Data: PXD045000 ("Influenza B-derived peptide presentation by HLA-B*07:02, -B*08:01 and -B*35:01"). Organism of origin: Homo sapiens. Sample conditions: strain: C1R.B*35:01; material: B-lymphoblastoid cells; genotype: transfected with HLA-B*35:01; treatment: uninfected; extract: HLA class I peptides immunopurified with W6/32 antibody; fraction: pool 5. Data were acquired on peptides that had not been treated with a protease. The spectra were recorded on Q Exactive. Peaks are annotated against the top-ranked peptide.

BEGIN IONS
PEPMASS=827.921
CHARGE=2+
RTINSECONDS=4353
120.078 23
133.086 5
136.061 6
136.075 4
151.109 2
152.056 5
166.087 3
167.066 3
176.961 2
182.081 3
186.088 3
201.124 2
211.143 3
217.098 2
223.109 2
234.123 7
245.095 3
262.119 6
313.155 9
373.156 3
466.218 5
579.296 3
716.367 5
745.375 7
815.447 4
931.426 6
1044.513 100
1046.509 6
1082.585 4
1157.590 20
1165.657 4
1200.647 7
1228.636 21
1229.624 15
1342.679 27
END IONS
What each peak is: 166.087: y1+ +F, 313.155: y2+ +F, 211.143: b2+ +LP, 815.447: b7+, 1044.513: b9+ +ND, 1157.590: b10+ +I, 579.296: b10++, 1228.636: b11+ +A, 1342.679: b12+ +N, 745.375: b13++ +F, 1200.647: a11+, 186.088: internal-AN, 234.123: internal-NF-CO, 262.119: internal-NF
What it could be:
* LPFRATENDIANFF (confidence 99%)
Modifications: none; Chemical formula: C77H111N19O22; Calculated monoisotopic mass: 1653.8151 Da; Intensity explained: 67%; Bond coverage: 7 of 13; Protein: Heterogeneous nuclear ribonucleoprotein H3 (HNRNPH3, P31942); Protein positions: 202-215; Neutral mass: 1653.827 Da; Stretches of unproven order: L1-P2, F3-E7, N8-D9